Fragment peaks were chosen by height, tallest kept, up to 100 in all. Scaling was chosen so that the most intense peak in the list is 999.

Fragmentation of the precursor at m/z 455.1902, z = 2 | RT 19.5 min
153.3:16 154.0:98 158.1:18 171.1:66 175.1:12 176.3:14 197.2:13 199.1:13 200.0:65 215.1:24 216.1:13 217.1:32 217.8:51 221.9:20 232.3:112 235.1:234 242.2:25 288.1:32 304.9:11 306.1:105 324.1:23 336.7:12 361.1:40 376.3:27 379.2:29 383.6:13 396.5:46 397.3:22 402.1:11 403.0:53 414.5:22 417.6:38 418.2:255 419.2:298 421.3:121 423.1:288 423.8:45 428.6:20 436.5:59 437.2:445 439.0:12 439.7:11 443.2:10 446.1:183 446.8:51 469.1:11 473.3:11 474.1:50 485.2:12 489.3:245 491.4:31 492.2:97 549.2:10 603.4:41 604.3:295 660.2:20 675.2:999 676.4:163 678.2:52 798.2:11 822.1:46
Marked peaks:
- y7, 675.2
- y6, 604.3
- y4, 418.2
- y5, 489.3
- b2, 235.1
- prec-H2O 2+, 446.1
- y7 isotope, 676.4
- b4, 421.3
- y2, 232.3
- b3, 306.1
- b5, 492.2
- b7, 678.2
- b5-H2O, 474.1
- y3, 361.1
- b3-H2O, 288.1
- b2-H2O, 217.1
- y2-NH3, 215.1
Assignment: SM[Oxidation]AN[Deamidated]AGEGR
Estimated confidence: high
Elemental formula: C33H56N12O16S | Calculated mass: 908.3658 Da | Precursor error: +0.1 ppm | Bond coverage: 6 of 8 | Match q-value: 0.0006 | From protein: Uncharacterized protein (NPIL_72661, A0A8X6MMH5) | Residues: 798-806 | Organism: Nephila pilipes | Precursor neutral mass: 908.366 Da | Order not fixed by the main ion series: S1-M2, G8-R9

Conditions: This one is from Nephila pilipes. Experimental condition: material: dragline silk. The proteins were cleaved with trypsin. Data acquired on LTQ Orbitrap. Fragment masses are of low resolution, good to about 0.5 m/z.